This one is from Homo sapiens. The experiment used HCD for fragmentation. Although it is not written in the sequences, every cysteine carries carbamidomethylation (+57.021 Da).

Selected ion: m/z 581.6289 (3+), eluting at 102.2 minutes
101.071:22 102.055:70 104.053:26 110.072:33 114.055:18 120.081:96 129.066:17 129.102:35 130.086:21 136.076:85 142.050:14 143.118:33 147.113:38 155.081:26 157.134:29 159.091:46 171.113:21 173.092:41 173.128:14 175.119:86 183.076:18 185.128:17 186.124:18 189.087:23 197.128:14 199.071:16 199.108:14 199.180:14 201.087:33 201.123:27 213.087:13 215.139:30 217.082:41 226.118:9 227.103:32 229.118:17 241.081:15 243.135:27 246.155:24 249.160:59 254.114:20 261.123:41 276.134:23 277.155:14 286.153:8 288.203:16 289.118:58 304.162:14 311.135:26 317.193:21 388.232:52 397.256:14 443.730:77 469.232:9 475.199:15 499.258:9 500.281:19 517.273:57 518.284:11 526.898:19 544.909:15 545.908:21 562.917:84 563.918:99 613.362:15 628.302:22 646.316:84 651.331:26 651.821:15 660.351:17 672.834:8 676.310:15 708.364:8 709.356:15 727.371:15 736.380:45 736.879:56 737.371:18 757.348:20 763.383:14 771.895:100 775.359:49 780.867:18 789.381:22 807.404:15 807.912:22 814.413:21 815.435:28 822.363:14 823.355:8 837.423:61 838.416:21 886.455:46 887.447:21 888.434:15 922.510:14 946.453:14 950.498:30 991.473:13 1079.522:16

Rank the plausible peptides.
EAAGLREQLEEEAAAR - high

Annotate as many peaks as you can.
ion	m/z
y14^2+	771.895
y1	175.119
y6	646.316
a1	102.055
b8-H2O	837.423
y5	517.273
y13^2+ M+1	736.879
y4	388.232
y7	775.359
y13^2+	736.380
a2	173.092
b2	201.087
b9-H2O	950.498
y11^2+	651.331
b4-H2O	311.135
y2	246.155
y6-H2O	628.302
imm(Q)	101.071
b8-NH3	838.416
y3	317.193
y7-H2O	757.348
b3-H2O	254.114
b2-H2O	183.076
y8	888.434
b7	727.371
b7-H2O	709.356
y14-NH3^2+	763.383
y5-H2O	499.258

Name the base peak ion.
The signal at m/z 771.895 is annotated y14^2+: the last 14 residues (AGLREQLEEEAAAR), charge 2+.

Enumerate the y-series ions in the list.
y1, y2, y3, y4, y5, y6, y7, y8, y11, y13 and y14.